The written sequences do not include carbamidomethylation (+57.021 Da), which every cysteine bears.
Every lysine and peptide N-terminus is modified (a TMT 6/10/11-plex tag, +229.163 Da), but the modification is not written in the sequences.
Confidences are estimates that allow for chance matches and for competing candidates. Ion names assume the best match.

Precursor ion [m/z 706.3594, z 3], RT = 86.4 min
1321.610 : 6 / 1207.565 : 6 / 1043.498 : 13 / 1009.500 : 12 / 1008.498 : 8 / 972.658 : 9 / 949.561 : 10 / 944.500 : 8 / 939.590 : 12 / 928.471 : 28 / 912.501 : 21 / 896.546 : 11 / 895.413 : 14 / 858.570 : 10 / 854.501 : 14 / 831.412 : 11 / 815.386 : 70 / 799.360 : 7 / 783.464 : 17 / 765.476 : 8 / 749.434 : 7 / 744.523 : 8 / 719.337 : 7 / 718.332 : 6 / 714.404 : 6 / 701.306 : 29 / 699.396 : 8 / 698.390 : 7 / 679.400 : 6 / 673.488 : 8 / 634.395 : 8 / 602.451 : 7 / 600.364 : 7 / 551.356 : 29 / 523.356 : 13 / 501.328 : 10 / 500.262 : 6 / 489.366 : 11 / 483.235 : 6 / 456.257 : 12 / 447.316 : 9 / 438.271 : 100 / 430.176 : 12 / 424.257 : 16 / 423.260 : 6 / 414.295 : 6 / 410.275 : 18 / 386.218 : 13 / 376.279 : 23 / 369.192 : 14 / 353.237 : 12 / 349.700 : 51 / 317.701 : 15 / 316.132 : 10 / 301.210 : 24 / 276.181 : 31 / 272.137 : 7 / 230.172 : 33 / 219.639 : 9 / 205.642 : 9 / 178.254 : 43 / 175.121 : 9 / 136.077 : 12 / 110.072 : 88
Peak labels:
110.072  Imm-H
136.077  Imm-Y
175.121  y1
219.639  b2++
230.172  tag ion
272.137  y2-NH3
276.181  b3++
301.210  b1
316.132  internal-PW[Dioxidation]
349.700  b4++
369.192  y3-NH3
386.218  y3
410.275  a2
430.176  internal-PW[Dioxidation]N
438.271  b2
456.257  b6++
483.235  y4-NH3
500.262  y4
523.356  a3
551.356  b3
634.395  b4-CH4SO
698.390  b4
701.306  y5-NH3
718.332  y5
815.386  y6
928.471  y7
1043.498  y8
Candidate peptides:
1. AHLM[Oxidation]VNYDLPW[Dioxidation]NPNR	90%
Modifications: oxidation on M4 and dioxidation on W11 | Elemental formula: C91[13C]4H142N25[15N]O27S | Calculated mass: 2116.0363 Da | Precursor mass error: +9.5 ppm | Explained intensity: 62% | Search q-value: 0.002 | Protein's organism: Desulfitobacterium hafniense

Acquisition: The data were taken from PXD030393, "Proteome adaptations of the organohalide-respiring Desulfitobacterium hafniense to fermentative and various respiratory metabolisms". Sampled organism(s): Desulfitobacterium hafniense DCB-2. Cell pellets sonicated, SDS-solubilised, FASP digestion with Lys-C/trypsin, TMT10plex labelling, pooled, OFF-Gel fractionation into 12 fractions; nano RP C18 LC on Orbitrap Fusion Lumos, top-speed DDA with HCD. Sample details: strain: DCB-2; material: cells; extract: OFF-Gel peptide fraction; fraction: 09. Digested with trypsin. Data were collected with HCD fragmentation on Orbitrap Fusion Lumos.